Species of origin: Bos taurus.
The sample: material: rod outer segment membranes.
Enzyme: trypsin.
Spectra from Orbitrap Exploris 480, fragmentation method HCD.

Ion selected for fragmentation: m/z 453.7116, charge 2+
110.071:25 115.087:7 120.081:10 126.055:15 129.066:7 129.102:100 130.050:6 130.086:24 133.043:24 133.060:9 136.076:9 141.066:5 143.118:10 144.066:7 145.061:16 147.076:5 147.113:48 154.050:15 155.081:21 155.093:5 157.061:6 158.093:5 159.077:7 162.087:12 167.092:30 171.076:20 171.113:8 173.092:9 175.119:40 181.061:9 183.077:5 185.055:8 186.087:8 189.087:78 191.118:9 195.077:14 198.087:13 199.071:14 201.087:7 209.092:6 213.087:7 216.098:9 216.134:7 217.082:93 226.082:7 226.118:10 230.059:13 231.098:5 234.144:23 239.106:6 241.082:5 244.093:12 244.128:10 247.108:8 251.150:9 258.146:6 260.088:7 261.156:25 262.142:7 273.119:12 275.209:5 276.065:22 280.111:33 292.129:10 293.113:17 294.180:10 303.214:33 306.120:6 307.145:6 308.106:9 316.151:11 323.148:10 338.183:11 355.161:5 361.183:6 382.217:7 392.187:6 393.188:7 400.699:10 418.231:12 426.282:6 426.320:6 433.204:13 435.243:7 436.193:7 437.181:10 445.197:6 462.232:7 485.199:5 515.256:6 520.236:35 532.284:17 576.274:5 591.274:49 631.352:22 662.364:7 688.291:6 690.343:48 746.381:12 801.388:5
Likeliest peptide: SEVASGDNK
Estimated confidence: 99%
Not ruled out: none
PTMs: none
Molecular formula: C35H59N11O17
Matched intensity: 40%
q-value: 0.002
Source protein: 14-3-3 protein beta/alpha (YWHAB, P68250)
Location: 132-140
Taxon: Bos taurus
Precursor neutral mass: 905.409 Da
Termini: one end was not made by the enzyme
Residues the ladder does not order: S1-E2, G6-D7
Assignments:
y1	147.11
y2	261.16
y4	433.20
y5	520.24
y6	591.27
y7	690.34
b2	217.08
b3	316.15
y1-H2O	129.10
y1-NH3	130.09
y2-NH3	244.13
b2-H2O	199.07
a2	189.09
p-NH3²⁺	445.20
int(ASG-H2O)	198.09
int(ASG)	216.10
int(VAS)	258.15
int(SGD)	260.09